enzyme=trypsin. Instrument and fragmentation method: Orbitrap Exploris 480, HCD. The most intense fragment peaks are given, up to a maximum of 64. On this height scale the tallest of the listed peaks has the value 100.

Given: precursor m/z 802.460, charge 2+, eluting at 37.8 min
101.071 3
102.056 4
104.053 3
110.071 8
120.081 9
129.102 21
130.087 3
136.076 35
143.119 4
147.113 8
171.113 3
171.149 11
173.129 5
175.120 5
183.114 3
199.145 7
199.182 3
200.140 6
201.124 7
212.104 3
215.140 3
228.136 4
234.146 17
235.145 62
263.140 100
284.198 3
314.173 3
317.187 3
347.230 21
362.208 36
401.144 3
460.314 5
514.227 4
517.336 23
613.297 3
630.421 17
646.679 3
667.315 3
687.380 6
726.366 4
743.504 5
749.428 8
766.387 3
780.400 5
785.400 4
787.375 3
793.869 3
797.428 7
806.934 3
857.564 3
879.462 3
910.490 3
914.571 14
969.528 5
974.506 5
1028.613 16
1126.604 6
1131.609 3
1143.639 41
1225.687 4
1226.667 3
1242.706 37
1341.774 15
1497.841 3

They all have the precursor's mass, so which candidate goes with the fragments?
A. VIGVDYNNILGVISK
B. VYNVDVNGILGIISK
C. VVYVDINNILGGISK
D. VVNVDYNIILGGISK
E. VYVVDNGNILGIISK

Option: E; peptide: VYVVDNGNILGIISK. Ion matches (b and y): 3 for A, 11 for B, 8 for C, 6 for D and 14 for E.

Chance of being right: 99%
Peak identities:
y1-18 129.10
y1-17 130.09
imm. Y 136.08
internal LG-28 143.12
y1 147.11
internal LG 171.11
internal VV-28 171.15
internal IS-28 173.13
internal IS-18 183.11
internal VV 199.15
internal NI-28 200.14
internal IS 201.12
internal NI 228.14
y2 234.15
a2 235.15
b2 263.14
internal ILG 284.20
internal VVD 314.17
y3 347.23
b3 362.21
internal DNGN 401.14
y4 460.31
y5 517.34
y6 630.42
y7 743.50
y9 914.57
y10 1028.61
y11 1143.64
y12-17 1225.69
y12 1242.71
y13 1341.77